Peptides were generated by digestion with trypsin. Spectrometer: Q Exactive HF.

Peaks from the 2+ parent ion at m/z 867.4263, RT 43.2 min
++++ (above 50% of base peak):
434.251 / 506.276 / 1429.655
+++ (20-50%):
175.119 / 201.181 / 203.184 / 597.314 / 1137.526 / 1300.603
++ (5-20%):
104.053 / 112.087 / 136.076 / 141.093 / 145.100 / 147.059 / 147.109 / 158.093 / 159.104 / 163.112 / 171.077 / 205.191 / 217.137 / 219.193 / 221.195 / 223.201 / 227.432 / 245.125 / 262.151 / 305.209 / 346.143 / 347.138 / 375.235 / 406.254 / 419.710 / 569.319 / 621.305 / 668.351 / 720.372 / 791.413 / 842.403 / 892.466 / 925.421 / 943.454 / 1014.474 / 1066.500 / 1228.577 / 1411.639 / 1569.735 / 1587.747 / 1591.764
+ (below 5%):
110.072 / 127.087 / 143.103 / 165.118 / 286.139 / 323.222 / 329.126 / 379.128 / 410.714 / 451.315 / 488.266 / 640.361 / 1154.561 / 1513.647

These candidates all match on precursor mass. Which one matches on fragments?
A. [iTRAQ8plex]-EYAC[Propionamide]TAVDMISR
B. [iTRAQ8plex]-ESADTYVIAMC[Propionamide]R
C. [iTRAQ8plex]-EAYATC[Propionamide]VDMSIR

[iTRAQ8plex]-EYAC[Propionamide]TAVDMISR (A). Matches (b and y ions) = 18 for A, 3 for B and 11 for C.

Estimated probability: 0.90
Explained peaks:
104.053  imm. M
112.087  imm. R-NH3
136.076  imm. Y
158.093  y_1-NH3
175.119  y_1
245.125  y_2-NH3
262.151  y_2
286.139  int AVD
329.126  int AC[Propionamide]T-H2O
346.143  int VDM
347.138  int AC[Propionamide]T
375.235  y_3
406.254  a_1
434.251  b_1
488.266  y_4-H2O
506.276  y_4
569.319  a_2
597.314  b_2
621.305  y_5
640.361  a_3
668.351  b_3
720.372  y_6
791.413  y_7
842.403  b_4
892.466  y_8
925.421  b_5-H2O
943.454  b_5
1014.474  b_6
1066.500  y_9
1137.526  y_10
1228.577  b_8
1300.603  y_11